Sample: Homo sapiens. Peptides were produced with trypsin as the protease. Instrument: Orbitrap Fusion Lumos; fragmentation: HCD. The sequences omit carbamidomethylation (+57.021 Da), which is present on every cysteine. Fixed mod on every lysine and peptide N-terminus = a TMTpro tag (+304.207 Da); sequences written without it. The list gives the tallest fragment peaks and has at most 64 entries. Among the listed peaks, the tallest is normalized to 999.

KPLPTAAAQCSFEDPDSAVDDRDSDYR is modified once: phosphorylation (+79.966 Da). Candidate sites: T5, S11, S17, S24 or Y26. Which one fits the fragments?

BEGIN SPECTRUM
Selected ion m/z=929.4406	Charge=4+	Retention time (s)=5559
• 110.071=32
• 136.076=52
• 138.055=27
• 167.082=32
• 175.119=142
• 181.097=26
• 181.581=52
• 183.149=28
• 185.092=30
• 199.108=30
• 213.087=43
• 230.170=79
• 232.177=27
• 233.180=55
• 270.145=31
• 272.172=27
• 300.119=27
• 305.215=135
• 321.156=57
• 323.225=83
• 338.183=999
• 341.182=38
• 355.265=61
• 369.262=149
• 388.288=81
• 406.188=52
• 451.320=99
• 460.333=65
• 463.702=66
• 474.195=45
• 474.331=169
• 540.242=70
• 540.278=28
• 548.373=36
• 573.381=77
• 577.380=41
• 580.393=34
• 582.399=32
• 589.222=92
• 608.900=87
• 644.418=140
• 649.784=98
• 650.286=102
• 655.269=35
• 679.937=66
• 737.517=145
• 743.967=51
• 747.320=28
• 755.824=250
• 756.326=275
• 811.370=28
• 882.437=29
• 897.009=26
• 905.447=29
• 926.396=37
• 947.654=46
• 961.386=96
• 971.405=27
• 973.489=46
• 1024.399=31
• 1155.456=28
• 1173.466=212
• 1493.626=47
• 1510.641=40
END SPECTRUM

b5++ at 573.381, b6++ at 608.900 and b7++ at 644.418 can be matched with the modification on S11, but not with it on T5. y11++ at 649.784, y13++ at 755.824 and y13+ at 1510.641 can be matched with the modification on S11, but not with it on S17. When tested against y4+ at 540.242, y11++ at 649.784 and y13++ at 755.824, the placement at S11 holds and the placement at S24 does not. The site is S11: KPLPTAAAQCS[+79.9663]FEDPDSAVDDRDSDYR.

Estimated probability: 0.99
Annotated peaks: 338.18 (y2+), 756.33 (y13++ isotope), 755.82 (y13++), 474.33 (b3++), 369.26 (b1++), 737.52 (b1+), 175.12 (y1+), 644.42 (b7++), 305.22 (cleaved tag), 650.29 (y11++ isotope), 649.78 (y11++), 608.90 (b6++), 573.38 (b5++), 540.24 (y4+), 463.70 (y7++), 679.94 (b8++), 321.16 (y2-NH3+), 406.19 (y6++), 136.08 (imm. Y), 743.97 (b9++), 1493.63 (y13-NH3+), 947.65 (b3+), 474.20 (internal DRDS), 213.09 (internal DP), 1510.64 (y13+), 341.18 (internal PTAA), 926.40 (y7+), 655.27 (y5+), 1024.40 (y8-NH3+), 270.15 (internal PTA), 185.09 (internal DP-CO), 199.11 (internal PT), 811.37 (y6+), 540.28 (internal PTAAAQ), 300.12 (internal PDS), 181.10 (internal PT-H2O)